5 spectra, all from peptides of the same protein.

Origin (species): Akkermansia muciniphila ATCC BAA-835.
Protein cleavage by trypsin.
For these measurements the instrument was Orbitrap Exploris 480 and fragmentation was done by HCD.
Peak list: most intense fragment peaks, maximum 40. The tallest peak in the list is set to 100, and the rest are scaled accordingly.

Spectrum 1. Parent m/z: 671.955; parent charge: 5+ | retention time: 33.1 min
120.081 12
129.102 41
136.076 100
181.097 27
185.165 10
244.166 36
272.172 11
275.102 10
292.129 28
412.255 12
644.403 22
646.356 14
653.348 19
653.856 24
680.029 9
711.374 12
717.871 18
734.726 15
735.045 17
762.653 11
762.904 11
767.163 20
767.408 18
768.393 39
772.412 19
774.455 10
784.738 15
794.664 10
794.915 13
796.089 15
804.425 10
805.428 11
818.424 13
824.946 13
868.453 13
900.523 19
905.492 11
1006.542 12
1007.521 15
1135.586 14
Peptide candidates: {"YQEAAKLVTPNKNYSITEAVETMKSFPAPK": 0.99}
Identified fragments:
120.081 12 immonium F
129.102 41 y1-H2O
136.076 100 immonium Y
181.097 27 none
185.165 10 none
244.166 36 y2
272.172 11 none
275.102 10 b2-NH3
292.129 28 b2
412.255 12 y4
644.403 22 none
646.356 14 y6
653.348 19 y12(2+)
653.856 24 y12(2+)+i
680.029 9 none
711.374 12 none
717.871 18 y13(2+)
734.726 15 none
735.045 17 none
762.653 11 none
762.904 11 none
767.163 20 none
767.408 18 none
768.393 39 y14(2+)
772.412 19 none
774.455 10 y7
784.738 15 y21(3+)
794.664 10 none
794.915 13 none
796.089 15 none
804.425 10 b7
805.428 11 none
818.424 13 y22(3+)
824.946 13 none
868.453 13 y16(2+)
900.523 19 none
905.492 11 y8
1006.542 12 y9
1007.521 15 none
1135.586 14 y10

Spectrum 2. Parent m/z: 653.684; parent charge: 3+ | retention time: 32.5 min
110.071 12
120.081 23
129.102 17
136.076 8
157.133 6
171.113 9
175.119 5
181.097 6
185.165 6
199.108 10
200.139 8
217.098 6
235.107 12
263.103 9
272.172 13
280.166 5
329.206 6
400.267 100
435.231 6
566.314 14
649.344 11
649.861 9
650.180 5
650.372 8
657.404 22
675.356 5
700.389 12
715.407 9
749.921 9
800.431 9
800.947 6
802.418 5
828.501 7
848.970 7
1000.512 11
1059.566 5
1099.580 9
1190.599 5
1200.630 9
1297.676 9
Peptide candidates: {"FDPTVTVSFHLTVDPRK": 0.99}
Identified fragments:
110.071 12 immonium H
120.081 23 immonium F
129.102 17 y1-H2O
136.076 8 none
157.133 6 none
171.113 9 int. PT-CO
175.119 5 none
181.097 6 int. PT-H2O
185.165 6 none
199.108 10 int. PT
200.139 8 none
217.098 6 none
235.107 12 a2
263.103 9 b2
272.172 13 none
280.166 5 none
329.206 6 none
400.267 100 y3
435.231 6 none
566.314 14 y15(3+)
649.344 11 none
649.861 9 y11(2+)
650.180 5 none
650.372 8 none
657.404 22 none
675.356 5 none
700.389 12 y12(2+)
715.407 9 y6
749.921 9 y13(2+)
800.431 9 y14(2+)
800.947 6 none
802.418 5 none
828.501 7 y7
848.970 7 y15(2+)
1000.512 11 none
1059.566 5 none
1099.580 9 none
1190.599 5 none
1200.630 9 none
1297.676 9 none

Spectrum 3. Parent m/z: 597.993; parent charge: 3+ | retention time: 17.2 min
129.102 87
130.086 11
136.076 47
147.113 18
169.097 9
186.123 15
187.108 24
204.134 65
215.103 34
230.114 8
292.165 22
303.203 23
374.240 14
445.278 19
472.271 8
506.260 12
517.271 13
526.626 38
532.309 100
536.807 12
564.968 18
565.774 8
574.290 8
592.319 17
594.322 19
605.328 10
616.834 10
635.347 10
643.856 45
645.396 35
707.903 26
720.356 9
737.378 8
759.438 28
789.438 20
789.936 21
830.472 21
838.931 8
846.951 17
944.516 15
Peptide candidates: {"VDYKVDKNANISAAVGK": 0.99}
Identified fragments:
129.102 87 y1-H2O
130.086 11 y1-NH3
136.076 47 immonium Y
147.113 18 y1
169.097 9 none
186.123 15 y2-H2O
187.108 24 a2
204.134 65 y2
215.103 34 b2
230.114 8 int. SAA
292.165 22 int. YK
303.203 23 y3
374.240 14 y4
445.278 19 y5
472.271 8 y14(3+)
506.260 12 b4
517.271 13 b9(2+)
526.626 38 y15(3+)
532.309 100 y6
536.807 12 y11(2+)
564.968 18 y16(3+)
565.774 8 b10-NH3(2+)
574.290 8 b10(2+)
592.319 17 precursor-NH3(3+)
594.322 19 y12(2+)
605.328 10 b5
616.834 10 none
635.347 10 y13-NH3(2+)
643.856 45 y13(2+)
645.396 35 y7
707.903 26 y14(2+)
720.356 9 b6
737.378 8 none
759.438 28 y8
789.438 20 y15(2+)
789.936 21 y15(2+)+i
830.472 21 y9
838.931 8 none
846.951 17 y16(2+)
944.516 15 y10

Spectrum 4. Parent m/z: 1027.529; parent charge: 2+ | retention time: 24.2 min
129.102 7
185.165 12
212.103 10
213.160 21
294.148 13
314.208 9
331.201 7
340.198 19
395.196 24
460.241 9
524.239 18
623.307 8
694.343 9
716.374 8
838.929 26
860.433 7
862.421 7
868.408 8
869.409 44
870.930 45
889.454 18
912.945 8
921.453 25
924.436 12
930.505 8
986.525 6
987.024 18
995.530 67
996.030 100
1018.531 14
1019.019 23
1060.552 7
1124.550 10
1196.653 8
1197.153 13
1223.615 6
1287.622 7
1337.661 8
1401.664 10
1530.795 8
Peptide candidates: {"LVTPNKNYSITEAVETM[+15.9949]K": 0.99}
Identified fragments:
129.102 7 y1-H2O
185.165 12 a2
212.103 10 int. PN
213.160 21 b2
294.148 13 y2
314.208 9 b3
331.201 7 y3-CH4SO
340.198 19 int. PNK
395.196 24 y3
460.241 9 y4-CH4SO
524.239 18 y4
623.307 8 y5
694.343 9 y6
716.374 8 b13(2+)
838.929 26 y15-CH4SO(2+)
860.433 7 y8-CH4SO
862.421 7 y15-NH3(2+)
868.408 8 none
869.409 44 none
870.930 45 y15(2+)
889.454 18 y16-CH4SO(2+)
912.945 8 y16-NH3(2+)
921.453 25 y16(2+)
924.436 12 y8
930.505 8 b8
986.525 6 none
987.024 18 none
995.530 67 precursor-CH4SO(2+)
996.030 100 precursor-CH4SO(2+)+i
1018.531 14 precursor-H2O(2+)
1019.019 23 precursor-NH3(2+)
1060.552 7 y10-CH4SO
1124.550 10 y10
1196.653 8 none
1197.153 13 none
1223.615 6 y11-CH4SO
1287.622 7 y11
1337.661 8 y12-CH4SO
1401.664 10 y12
1530.795 8 none

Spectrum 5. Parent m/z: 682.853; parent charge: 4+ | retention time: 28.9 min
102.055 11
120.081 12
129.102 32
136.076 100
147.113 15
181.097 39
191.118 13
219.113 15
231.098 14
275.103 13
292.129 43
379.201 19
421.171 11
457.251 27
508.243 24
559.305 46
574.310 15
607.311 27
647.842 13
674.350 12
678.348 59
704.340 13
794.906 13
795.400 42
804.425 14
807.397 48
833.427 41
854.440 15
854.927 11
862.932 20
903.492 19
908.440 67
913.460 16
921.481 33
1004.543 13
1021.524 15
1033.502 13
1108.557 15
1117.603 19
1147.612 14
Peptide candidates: {"YQEAAKLVTPNKNYSITEAVETMK": 0.99}
Identified fragments:
102.055 11 immonium E
120.081 12 none
129.102 32 y1-H2O
136.076 100 immonium Y
147.113 15 y1
181.097 39 y3-H2O(2+)
191.118 13 none
219.113 15 none
231.098 14 int. TE
275.103 13 b2-NH3
292.129 43 b2
379.201 19 y3
421.171 11 b3
457.251 27 none
508.243 24 y4
559.305 46 none
574.310 15 none
607.311 27 y5
647.842 13 none
674.350 12 none
678.348 59 y6
704.340 13 int. PNKNYS
794.906 13 none
795.400 42 none
804.425 14 b7
807.397 48 y7
833.427 41 none
854.440 15 b15(2+)
854.927 11 none
862.932 20 y15(2+)
903.492 19 b8
908.440 67 y8
913.460 16 y16(2+)
921.481 33 none
1004.543 13 b9
1021.524 15 y9
1033.502 13 none
1108.557 15 y10
1117.603 19 none
1147.612 14 none

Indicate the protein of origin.
Large ribosomal subunit protein uL1 (rplA, B2UQY5).

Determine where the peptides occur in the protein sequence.
YQEAAKLVTPNKNYSITEAVETMK (9-32), YQEAAKLVTPNKNYSITEAVETMKSFPAPK (9-38), LVTPNKNYSITEAVETMK (15-32), FDPTVTVSFHLTVDPRK (39-55), VDYKVDKNANISAAVGK (162-178).

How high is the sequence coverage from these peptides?
Covered: 64 of 233 residues = 27%.